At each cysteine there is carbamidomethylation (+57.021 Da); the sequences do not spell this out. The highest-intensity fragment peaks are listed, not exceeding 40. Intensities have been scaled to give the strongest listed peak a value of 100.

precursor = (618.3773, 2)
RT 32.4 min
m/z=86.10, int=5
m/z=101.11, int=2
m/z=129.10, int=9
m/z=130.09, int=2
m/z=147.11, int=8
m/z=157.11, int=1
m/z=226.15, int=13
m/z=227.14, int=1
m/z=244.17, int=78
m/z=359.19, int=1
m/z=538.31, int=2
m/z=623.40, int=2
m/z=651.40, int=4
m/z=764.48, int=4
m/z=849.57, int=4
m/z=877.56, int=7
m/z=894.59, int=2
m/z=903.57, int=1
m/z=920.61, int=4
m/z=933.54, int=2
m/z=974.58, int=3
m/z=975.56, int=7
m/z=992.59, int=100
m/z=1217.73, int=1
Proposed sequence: RPVGQILLDPK - 0.99
Modifications: none
Calculated monoisotopic mass: 1234.7398 Da
Backbone bonds with an ion: 6 of 10
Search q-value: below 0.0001
Precursor neutral mass: 1234.740 Da
Residues the ladder does not order: R1-Q5
Ion assignments: [(86.10, "imm. L/I"), (101.11, "imm. K"), (129.10, "y1-H2O"), (130.09, "y1-NH3"), (147.11, "y1"), (226.15, "y2-H2O"), (227.14, "y2-NH3"), (244.17, "y2"), (359.19, "y3"), (538.31, "b5"), (623.40, "a6"), (651.40, "b6"), (764.48, "b7"), (849.57, "a8"), (877.56, "b8"), (974.58, "b9-H2O"), (975.56, "b9-NH3"), (992.59, "b9")]

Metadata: Derived from Sordaria macrospora. Sample details: strain: R19027 (wild type); genotype: wild type; genome: PRJNA391581; material: mycelium; time: 7 days; medium: BMM liquid medium; method: trypsin digestion, pH 8. The sample was digested using trypsin.